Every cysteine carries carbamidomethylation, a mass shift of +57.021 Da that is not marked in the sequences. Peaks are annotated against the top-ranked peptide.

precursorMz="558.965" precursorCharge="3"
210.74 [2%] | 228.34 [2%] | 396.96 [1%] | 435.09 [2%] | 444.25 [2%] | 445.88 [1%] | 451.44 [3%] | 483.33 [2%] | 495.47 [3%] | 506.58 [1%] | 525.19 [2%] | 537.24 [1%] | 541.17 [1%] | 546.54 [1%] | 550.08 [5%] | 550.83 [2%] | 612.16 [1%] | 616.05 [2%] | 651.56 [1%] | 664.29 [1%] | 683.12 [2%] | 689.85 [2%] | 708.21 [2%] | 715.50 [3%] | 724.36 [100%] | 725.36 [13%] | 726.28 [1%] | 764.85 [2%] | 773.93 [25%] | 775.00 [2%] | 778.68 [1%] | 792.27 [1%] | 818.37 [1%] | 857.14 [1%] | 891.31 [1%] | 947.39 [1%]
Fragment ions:
y4+: 444.25
y13+++: 483.33
y13-H2O++: 715.50
y13++: 724.36
y14++: 773.93
Putative peptide: KVPNDSSEKMDALLK
Est. probability: 99%
Calculated mass: 1673.8658 Da | Matched intensity: 68% | Bond coverage: 3 of 14 | Protein: PTS system mannose-specific EIIAB component (C8U37_10881, A0A2T5IL11) | Position in protein: 305-319 | Protein's organism: Trichococcus patagoniensis | Precursor neutral mass: 1673.873 Da | Order not fixed by the main ion series: P3-D11, A12-K15

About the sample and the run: The sample comes from Trichococcus patagoniensis. Conditions of this sample: strain: DSM 18806T; material: cells; treatment: growth at 0 °C; extract: French press lysate, in-gel tryptic digest; fraction: gel slice c. enzyme=trypsin. Mass spectrometer LTQ Orbitrap, fragmentation CID. Fragment m/z values are accurate only to about 0.5.